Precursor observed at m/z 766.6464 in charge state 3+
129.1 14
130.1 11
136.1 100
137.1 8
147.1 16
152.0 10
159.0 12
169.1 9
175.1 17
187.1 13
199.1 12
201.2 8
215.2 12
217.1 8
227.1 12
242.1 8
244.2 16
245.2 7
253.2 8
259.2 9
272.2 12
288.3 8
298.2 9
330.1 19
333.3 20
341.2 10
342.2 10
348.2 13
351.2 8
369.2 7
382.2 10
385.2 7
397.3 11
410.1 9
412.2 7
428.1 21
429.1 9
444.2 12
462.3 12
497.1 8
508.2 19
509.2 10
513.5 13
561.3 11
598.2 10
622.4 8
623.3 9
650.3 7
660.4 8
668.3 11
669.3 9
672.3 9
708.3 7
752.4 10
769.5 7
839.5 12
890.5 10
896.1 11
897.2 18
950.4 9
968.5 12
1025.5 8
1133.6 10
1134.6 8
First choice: LMHDAS[Phospho]DSEVDQDDVVEWK
Confidence in the match: 0.55
Also possible: LMHDASDS[Phospho]EVDQDDVVEWK (confidence 0.45)
From protein: Activity-dependent neuroprotector homeobox protein (Adnp, Q9Z103) | Organism: Mus musculus
Fragment assignments under the best match: 147.1 [y1], 333.3 [y2], 462.3 [y3], 561.3 [y4], 660.4 [y5], 890.5 [y7], 1133.6 [y9], 382.2 [b3], 497.1 [b4], 129.1 [y1-H2O], 444.2 [y3-H2O], 227.1 [b2-H2O], 752.4 [b7-H3PO4], 839.5 [b8-H3PO4], 968.5 [b9-H3PO4], 217.1 [a2], 159.0 [imm(W)], 1134.6 [y9+i]

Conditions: Species of origin: Mus musculus. Data acquired on Orbitrap Fusion Lumos. The fragment scans are low resolution (about ±0.5 m/z).